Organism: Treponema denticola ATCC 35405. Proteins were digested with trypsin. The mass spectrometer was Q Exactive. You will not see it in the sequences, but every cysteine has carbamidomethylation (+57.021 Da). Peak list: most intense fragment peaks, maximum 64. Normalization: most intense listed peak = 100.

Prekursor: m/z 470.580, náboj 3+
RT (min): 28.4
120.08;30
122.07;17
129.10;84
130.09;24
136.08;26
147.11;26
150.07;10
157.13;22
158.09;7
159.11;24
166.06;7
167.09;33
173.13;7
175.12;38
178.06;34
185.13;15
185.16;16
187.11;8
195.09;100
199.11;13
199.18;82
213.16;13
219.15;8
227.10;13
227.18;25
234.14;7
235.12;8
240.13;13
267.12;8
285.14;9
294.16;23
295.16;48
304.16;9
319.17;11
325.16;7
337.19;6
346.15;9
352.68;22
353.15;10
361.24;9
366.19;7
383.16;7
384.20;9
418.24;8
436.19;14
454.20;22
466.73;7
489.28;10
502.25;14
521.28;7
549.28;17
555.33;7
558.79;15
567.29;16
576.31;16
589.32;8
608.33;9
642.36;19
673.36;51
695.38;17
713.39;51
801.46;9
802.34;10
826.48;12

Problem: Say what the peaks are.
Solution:
ion	m/z
y(1) +R	175.12
y(6)	589.32
y(6)^2	295.16
y(7)^2 +D	352.68
y(9)^2 +ID	466.73
y(10)^2 +A	502.25
y(11)^2 +I	558.79
y(12)^2 +V	608.33
b(2) +GH	195.09
b(3) +V	294.16
y(1)-NH3	158.09
y(8)-NH3	802.34
a(2)	167.09

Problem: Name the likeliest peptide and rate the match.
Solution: GHVIAIDDGGSGRR
Certainty: 99%

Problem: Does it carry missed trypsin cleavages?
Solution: Yes; the enzyme missed 1, after R13.

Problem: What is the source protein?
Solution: Cytidylyltransferase domain protein (TDE_1917, Q73LE8), residues 328 to 341.

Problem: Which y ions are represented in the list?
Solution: y1, y6, y7, y9, y10, y11 and y12.

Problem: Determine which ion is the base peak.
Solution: The peak at m/z 195.09 is the ion b(2), which here means the first 2 residues (GH), charge 1+.